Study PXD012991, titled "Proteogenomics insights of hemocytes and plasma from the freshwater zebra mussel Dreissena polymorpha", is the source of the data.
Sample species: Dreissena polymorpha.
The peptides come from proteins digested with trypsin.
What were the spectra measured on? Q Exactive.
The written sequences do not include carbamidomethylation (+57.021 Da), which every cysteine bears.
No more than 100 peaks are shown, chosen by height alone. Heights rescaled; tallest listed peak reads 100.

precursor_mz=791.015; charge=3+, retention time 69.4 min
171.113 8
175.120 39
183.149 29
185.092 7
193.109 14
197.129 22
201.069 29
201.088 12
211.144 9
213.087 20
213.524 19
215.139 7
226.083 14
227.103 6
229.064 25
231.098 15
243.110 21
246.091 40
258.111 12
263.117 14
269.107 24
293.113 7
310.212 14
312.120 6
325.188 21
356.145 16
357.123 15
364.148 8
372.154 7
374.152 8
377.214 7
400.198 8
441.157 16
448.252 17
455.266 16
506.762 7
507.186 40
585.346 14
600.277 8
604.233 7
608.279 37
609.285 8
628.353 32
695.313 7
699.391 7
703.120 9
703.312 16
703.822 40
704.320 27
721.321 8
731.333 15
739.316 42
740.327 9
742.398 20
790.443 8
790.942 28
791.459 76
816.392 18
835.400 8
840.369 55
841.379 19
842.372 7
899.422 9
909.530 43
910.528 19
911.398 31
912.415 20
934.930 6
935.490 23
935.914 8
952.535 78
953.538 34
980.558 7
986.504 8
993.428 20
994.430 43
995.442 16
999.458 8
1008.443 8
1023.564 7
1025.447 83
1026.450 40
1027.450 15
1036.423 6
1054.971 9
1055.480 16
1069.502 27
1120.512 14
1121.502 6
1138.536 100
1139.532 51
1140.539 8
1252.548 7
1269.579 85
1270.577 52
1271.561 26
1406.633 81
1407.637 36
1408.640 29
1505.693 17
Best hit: MNQEAEYVHMLNATMCATTR (secure)
Modifications: only the fixed ones
Calculated monoisotopic mass: 2370.0225 Da
Matched intensity: 55%
Bonds covered: 17 of 19
Protein match: serine--tRNA ligase (DPMN_004336, A0A9D4MSH3)
Measured neutral mass: 2370.023 Da
Stretches of unproven order: E6-Y7
Peak labels: 175.12 is y1+, 201.09 is int(EA), 229.06 is b2-NH3+, 243.11 is int(NQ), 246.09 is b2+, 258.11 is int(QE), 269.11 is int(HM), 293.11 is int(EY), 356.15 is b3-H2O+, 357.12 is b3-NH3+, 372.15 is int(NQE), 374.15 is b3+, 377.21 is y3+, 400.20 is int(YVH), 448.25 is y4+, 608.28 is y5+, 609.29 is y5+ 13C, 695.31 is y12-NH3++, 703.82 is y12++, 704.32 is y12++ 13C, 721.32 is y6-H2O+, 739.32 is y6+, 840.37 is y7+, 841.38 is y7+ 13C, 899.42 is y15++, 911.40 is y8+, 934.93 is y16++, 999.46 is y17++, 1008.44 is y9-NH3+, 1025.45 is y9+, 1026.45 is y9+ 13C, 1027.45 is y9+ 13C2, 1054.97 is y18-NH3++, 1055.48 is y18-NH3++ 13C, 1120.51 is y19++, 1121.50 is y10-NH3+, 1138.54 is y10+, 1139.53 is y10+ 13C, 1140.54 is y10+ 13C2, 1252.55 is y11-NH3+, 1269.58 is y11+, 1270.58 is y11+ 13C, 1406.63 is y12+, 1407.64 is y12+ 13C, 1408.64 is y12+ 13C2, 1505.69 is y13+